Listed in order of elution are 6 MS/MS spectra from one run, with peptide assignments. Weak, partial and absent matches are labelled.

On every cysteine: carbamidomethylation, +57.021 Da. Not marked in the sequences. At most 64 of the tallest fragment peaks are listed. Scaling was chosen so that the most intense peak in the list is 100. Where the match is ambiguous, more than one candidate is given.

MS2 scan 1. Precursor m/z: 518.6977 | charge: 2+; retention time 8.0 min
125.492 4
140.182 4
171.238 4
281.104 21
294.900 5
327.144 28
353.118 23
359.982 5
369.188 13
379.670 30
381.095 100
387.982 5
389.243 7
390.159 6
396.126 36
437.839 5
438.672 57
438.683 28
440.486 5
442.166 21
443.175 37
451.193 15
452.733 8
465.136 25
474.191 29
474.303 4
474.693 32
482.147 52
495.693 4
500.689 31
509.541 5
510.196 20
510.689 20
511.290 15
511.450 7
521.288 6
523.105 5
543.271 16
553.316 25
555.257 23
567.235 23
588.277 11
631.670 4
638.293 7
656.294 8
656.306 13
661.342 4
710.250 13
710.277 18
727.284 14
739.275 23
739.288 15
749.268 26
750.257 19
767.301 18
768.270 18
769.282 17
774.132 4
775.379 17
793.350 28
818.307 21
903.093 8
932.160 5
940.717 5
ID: Y[+79.9663]HGSSYSR (0.85)
Modifications: phosphorylation on Y1 | Bond coverage: 2 of 7 | Stretches of unproven order: G3-R8
Peak identities: [(656.294, "y6"), (793.350, "y7"), (381.095, "b2"), (638.293, "y6-18")]

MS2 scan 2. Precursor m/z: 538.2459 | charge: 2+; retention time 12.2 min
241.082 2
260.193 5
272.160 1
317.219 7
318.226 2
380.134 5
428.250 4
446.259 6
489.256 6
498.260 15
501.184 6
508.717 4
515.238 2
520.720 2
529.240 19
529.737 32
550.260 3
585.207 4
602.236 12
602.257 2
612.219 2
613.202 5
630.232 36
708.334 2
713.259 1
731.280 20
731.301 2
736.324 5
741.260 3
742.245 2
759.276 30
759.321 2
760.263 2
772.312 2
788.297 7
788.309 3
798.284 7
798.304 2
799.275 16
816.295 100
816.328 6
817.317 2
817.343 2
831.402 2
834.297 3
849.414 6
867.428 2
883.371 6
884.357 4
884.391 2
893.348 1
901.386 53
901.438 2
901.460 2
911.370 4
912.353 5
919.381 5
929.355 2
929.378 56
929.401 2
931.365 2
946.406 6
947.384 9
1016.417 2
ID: RTY[+79.9663]EEGLK (0.99)
Modifications: phosphorylation on Y3 | Bond coverage: 6 of 7 | Stretches of unproven order: T2-Y3
Peak identities: [(260.193, "y2"), (317.219, "y3"), (446.259, "y4"), (919.381, "y7"), (501.184, "b3"), (630.232, "b4"), (759.276, "b5"), (380.134, "b5^2"), (816.295, "b6"), (929.378, "b7"), (428.250, "y4-18"), (901.386, "y7-18"), (612.219, "b4-18"), (613.202, "b4-17"), (741.260, "b5-18"), (742.245, "b5-17"), (798.284, "b6-18"), (799.275, "b6-17"), (911.370, "b7-18"), (912.353, "b7-17"), (602.236, "a4"), (731.280, "a5"), (788.297, "a6"), (489.256, "precursor-98^2"), (529.240, "precursor-18^2"), (529.737, "precursor-17^2")]

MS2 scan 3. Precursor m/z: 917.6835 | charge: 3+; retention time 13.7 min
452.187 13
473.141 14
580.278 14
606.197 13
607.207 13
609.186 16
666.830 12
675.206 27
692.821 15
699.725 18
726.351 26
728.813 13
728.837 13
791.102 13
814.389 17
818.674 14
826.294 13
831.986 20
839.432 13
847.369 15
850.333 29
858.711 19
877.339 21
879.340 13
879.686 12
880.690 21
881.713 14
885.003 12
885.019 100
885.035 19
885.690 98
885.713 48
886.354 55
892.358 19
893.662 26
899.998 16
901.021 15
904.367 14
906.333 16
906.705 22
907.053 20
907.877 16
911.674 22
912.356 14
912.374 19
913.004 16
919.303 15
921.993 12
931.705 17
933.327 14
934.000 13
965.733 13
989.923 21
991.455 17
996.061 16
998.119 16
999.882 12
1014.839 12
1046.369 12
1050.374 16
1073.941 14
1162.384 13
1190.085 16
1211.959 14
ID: SDGACDS[+79.9663]PSS[+79.9663]DKENSSQIAQDHQK (0.15); alternatively S[+79.9663]DGACDSPSS[+79.9663]DKENSSQIAQDHQK (0.15); alternatively SDGACDS[+79.9663]PS[+79.9663]SDKENSSQIAQDHQK (0.15); alternatively S[+79.9663]DGACDSPS[+79.9663]SDKENSSQIAQDHQK (0.15)
The doubt is over which residue is modified.
Peak identities for the leading candidate: [(726.351, "y6"), (839.432, "y7"), (692.821, "y12^2"), (814.389, "y14^2"), (989.923, "y17^2"), (473.141, "b5-18"), (675.206, "b7-98"), (699.725, "b13-98^2"), (885.019, "precursor-98^3"), (911.674, "precursor-18^3"), (452.187, "internal-AQDH")]

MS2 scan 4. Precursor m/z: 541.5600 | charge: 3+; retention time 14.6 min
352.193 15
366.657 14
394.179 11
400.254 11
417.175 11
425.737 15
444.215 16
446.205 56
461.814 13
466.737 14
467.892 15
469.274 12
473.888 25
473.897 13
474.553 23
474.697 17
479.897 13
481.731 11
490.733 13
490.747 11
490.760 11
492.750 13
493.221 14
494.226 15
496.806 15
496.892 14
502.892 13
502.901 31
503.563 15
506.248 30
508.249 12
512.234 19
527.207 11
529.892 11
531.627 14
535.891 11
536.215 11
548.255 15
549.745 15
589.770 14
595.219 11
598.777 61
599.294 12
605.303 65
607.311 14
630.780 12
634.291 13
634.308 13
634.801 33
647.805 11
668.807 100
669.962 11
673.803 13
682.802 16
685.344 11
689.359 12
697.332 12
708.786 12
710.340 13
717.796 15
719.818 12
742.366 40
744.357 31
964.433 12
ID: STS[+79.9663]ATDTHHVEMAR (0.95)
Modifications: phosphorylation on S3 | Bond coverage: 8 of 13 | Stretches of unproven order: S1-T2, T7-H8, E11-R14
Peak identities: [(506.248, "y4"), (605.303, "y5"), (742.366, "y6"), (490.747, "y8^2"), (548.255, "y9^2"), (598.777, "y10^2"), (634.291, "y11^2"), (717.796, "y12^2"), (481.731, "y8-18^2"), (589.770, "y10-18^2"), (668.807, "y12-98^2"), (708.786, "y12-18^2"), (535.891, "precursor-17^3")]

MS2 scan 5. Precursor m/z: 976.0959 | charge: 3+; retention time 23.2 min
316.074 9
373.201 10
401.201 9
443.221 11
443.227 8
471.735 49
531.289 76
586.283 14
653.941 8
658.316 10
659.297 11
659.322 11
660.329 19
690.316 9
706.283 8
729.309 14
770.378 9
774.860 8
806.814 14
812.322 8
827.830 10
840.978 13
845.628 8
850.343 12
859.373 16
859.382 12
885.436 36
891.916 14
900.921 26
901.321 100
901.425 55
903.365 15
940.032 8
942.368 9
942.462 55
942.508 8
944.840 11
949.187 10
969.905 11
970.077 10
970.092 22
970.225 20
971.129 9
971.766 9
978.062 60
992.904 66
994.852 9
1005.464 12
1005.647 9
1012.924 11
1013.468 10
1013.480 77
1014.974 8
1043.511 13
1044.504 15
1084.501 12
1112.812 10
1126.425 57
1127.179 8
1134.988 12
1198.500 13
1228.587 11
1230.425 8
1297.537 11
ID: VTEAPCY[+79.9663]PGAPSTEASGQTGPQEPTSAR (0.90)
Modifications: phosphorylation on Y7 | Bond coverage: 12 of 27 | Stretches of unproven order: V1-A4, P5-C6, P8-A10, P11-A15, P21-Q22, P24-R28
Peak identities: [(531.289, "y5"), (660.329, "y6"), (885.436, "y8"), (443.227, "y8^2"), (942.462, "y9"), (471.735, "y9^2"), (1043.511, "y10"), (586.283, "y11^2"), (1228.587, "y12"), (658.316, "y13^2"), (900.921, "y18^2"), (1013.480, "y21^2"), (1134.988, "y22^2"), (401.201, "b4"), (901.321, "b7"), (1126.425, "b10"), (770.378, "y7-18"), (891.916, "y18-18^2"), (970.092, "precursor-18^3"), (901.425, "y18^2 isotope")]

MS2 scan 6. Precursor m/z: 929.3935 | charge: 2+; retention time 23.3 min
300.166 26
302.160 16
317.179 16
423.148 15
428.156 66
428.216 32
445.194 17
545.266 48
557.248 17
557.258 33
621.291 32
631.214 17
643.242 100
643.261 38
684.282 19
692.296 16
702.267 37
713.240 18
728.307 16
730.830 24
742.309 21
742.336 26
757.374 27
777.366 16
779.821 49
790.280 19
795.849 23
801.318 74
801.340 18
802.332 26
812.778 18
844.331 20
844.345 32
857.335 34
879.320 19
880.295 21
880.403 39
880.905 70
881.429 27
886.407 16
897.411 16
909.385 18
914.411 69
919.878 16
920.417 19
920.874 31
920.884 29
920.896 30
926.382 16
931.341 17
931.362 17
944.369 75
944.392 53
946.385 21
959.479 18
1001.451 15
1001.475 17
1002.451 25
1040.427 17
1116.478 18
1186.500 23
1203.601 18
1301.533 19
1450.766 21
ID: AVEQEDELSDVSQGGS[+79.9663]K (0.98)
Modifications: phosphorylation on S16 | Bond coverage: 11 of 16 | Stretches of unproven order: A1-V2, S12-Q13, G14-K17
Peak identities: [(428.156, "y4"), (643.242, "y6"), (742.309, "y7"), (857.335, "y8"), (944.369, "y9"), (1186.500, "y11"), (1301.533, "y12"), (779.821, "y14^2"), (844.345, "y15^2"), (428.216, "b4"), (557.258, "b5"), (801.318, "b7"), (914.411, "b8"), (1001.451, "b9"), (1116.478, "b10"), (545.266, "y6-98"), (959.479, "y10-98"), (1040.427, "y10-17"), (730.830, "y14-98^2"), (880.403, "precursor-98^2"), (920.874, "precursor-17^2"), (445.194, "internal-DELS"), (880.905, "precursor-98^2 isotope")]

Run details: The specimen is from Homo sapiens. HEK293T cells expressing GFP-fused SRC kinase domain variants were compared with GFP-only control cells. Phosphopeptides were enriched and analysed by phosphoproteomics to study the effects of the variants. Lysate digested with EasyPep Mini kit; phosphopeptides enriched with High-Select TiO2 kit; LC-MS/MS. Sample details: strain: HEK293T; material: cell lysate; extract: TiO2 phosphopeptide enrichment. The protease here was trypsin.